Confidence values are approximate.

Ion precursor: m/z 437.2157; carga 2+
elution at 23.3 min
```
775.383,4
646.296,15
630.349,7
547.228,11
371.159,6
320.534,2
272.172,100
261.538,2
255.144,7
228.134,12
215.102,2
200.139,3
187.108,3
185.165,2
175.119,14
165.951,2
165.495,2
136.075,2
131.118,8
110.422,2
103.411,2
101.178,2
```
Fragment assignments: y1 = 175.12, y2 = 272.17, y4 = 547.23, y5 = 646.30, b3 = 228.13, y2-17 = 255.14, a3 = 200.14
Assignment: GGIVC[+57.0215]DPR (0.99)
Modified residues: carbamidomethylation on C5; Formula: C35H60N12O12S; Monoisotopic mass: 872.4174 Da; Precursor error: -0.7 ppm; Matched intensity: 77%; Bonds covered: 4 of 7; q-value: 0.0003; Order taken from the database: G1-I3, C5-D6

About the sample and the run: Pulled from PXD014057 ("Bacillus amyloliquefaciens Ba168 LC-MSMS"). Species of origin: Bacillus amyloliquefaciens. Sample conditions: strain: Ba168 (CGMCC 6462); material: culture supernatant proteins; medium: inorganic nitrogen medium (glucose, ammonium sulfate); time: 72 h; extract: ammonium sulfate precipitate, tryptic digest. Protein digestion was performed with trypsin. Mass spectrometer: Q Exactive.